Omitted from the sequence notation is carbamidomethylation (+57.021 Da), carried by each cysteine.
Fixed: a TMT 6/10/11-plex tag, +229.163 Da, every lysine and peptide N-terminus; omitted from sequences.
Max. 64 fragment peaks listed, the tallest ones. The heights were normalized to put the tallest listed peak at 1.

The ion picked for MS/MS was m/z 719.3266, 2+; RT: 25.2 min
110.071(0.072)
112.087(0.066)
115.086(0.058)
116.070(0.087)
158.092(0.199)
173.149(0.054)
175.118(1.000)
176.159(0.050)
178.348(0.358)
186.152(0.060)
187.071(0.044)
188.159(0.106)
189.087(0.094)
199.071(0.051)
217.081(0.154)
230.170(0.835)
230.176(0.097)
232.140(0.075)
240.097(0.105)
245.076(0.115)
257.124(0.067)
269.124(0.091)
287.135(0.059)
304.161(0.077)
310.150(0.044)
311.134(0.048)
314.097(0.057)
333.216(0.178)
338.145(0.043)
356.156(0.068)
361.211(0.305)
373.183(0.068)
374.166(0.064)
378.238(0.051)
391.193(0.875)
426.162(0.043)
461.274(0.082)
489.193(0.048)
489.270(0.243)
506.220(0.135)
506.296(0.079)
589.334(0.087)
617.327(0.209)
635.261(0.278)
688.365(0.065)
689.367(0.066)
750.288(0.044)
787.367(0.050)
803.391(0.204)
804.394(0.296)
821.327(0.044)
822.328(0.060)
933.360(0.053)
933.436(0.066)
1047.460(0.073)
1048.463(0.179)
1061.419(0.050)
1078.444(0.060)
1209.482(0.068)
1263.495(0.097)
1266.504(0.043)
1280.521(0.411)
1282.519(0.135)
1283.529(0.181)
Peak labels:
ion	m/z
y1 +R	175.12
y2 +E	304.16
y3 +S	391.19
y4 +D	506.22
y5 +E	635.26
y6 +D	750.29
y7 +A	821.33
b1 +M	361.21
b2 +Q	489.27
b3 +Q	617.33
b4 +A	688.37
b5 +D	803.39
b7 +ED	1047.46
y1-NH3	158.09
y2-NH3	287.14
y3-H2O	373.18
y3-NH3	374.17
y4-NH3	489.19
a1	333.22
a2	461.27
a3	589.33
int(AD)	187.07
int(SE-CO)	189.09
int(SE-H2O)	199.07
int(SE)	217.08
int(DE)	245.08
int(QQ)	257.12
Imm-R-NH3	112.09
cleaved tag	230.17
Potential peptides: {"MQQADEDSER": "99%"}
Mods: only the fixed ones; Calculated mass: 1436.6405 Da; Bond coverage: 9 of 9; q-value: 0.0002; Source protein: Interferon-induced protein with tetratricopeptide repeats 2 (IFIT2, P09913); Location: 446-455; Measured neutral mass: 1436.639 Da

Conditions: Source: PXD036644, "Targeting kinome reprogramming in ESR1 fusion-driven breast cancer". Species in the dataset: Homo sapiens and Mus musculus. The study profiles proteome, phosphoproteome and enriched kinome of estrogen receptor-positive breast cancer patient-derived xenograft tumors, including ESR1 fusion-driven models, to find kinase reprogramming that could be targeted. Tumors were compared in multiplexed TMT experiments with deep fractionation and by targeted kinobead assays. The proteins underwent trypsin digestion. Instrument: LTQ Orbitrap; fragmentation: HCD.